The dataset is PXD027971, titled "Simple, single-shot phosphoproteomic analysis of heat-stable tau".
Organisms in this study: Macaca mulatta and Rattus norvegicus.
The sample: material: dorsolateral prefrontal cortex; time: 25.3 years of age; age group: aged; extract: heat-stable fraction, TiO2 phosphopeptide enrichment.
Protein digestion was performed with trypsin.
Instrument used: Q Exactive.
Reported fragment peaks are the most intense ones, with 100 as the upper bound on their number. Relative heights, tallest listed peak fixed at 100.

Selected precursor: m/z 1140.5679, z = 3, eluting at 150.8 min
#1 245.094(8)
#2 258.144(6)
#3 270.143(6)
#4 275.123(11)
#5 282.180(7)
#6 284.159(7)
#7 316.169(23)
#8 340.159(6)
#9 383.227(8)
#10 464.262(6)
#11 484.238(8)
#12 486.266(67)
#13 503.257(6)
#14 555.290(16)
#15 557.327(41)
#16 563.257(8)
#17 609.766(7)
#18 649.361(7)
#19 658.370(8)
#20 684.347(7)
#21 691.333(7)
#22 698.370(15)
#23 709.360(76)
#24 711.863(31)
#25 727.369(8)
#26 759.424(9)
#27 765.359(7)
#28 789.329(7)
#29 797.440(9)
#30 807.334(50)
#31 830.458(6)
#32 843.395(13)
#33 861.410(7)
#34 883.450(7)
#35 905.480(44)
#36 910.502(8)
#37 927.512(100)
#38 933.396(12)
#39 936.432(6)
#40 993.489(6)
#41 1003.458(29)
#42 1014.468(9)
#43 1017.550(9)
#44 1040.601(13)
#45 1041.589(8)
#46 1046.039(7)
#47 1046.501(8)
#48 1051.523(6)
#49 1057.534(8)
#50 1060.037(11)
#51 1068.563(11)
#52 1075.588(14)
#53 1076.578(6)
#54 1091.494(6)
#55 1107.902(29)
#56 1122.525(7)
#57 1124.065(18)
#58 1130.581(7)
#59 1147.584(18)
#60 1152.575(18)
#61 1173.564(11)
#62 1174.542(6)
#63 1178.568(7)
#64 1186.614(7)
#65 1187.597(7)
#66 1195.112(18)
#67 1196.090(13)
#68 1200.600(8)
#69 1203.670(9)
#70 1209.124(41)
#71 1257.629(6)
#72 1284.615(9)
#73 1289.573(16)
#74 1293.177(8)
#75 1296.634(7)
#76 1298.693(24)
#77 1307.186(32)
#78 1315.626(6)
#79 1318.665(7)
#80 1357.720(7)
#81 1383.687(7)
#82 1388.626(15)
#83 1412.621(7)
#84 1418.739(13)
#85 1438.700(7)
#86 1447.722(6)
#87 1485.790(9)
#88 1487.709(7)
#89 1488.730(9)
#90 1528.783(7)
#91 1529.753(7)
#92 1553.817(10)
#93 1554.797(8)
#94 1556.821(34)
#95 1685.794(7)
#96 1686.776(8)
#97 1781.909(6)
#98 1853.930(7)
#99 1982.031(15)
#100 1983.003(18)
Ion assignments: 486.266 = y5, 807.334 = y8 +PGS(ph), 1003.458 = y10 +PV, 1173.564 = y12 +GL, 1438.700 = y14 +HQ, 316.169 = b3 +MAL, 1147.584 = b10, 1357.720 = b12 +PL, 1485.790 = b14 +GA, 1556.821 = b15 +A, 1781.909 = b17 +PQ, 1982.031 = b19 +AE, 1060.037 = b20^2 +H, 1124.065 = b21^2 +Q, 1152.575 = b22^2 +G, 1209.124 = b23^2 +L, 1257.629 = b24^2 +P, 1307.186 = b25^2 +V, 258.144 = y2-NH3, 555.290 = y6-H3PO4, 709.360 = y8-H3PO4, 789.329 = y8-H2O, 905.480 = y10-H3PO4, 1075.588 = y12-H3PO4, 1203.670 = y13-H3PO4, 1284.615 = y13-NH3, 883.450 = y18-H3PO4^2, 1318.665 = y27-H3PO4^2, 1487.709 = y29-NH3^2, 1130.581 = b10-NH3, 1051.523 = b20-NH3^2, 1200.600 = b23-NH3^2, 1298.693 = b25-NH3^2, 1418.739 = b28-H3PO4^2, 1107.902 = precursor-H3PO4^3, 340.159 = int(PGGQ), 563.257 = int(PQAEH)
Sequence: MALLQEFASRPLGAAPQAEHQGLPVPGS(ph)PGGQK
Reliability: high
Chemical formula: C147H236N43O47PS
Calculated monoisotopic mass: 3418.6857 Da
Bond coverage: 14 of 32
Precursor neutral mass: 3418.682 Da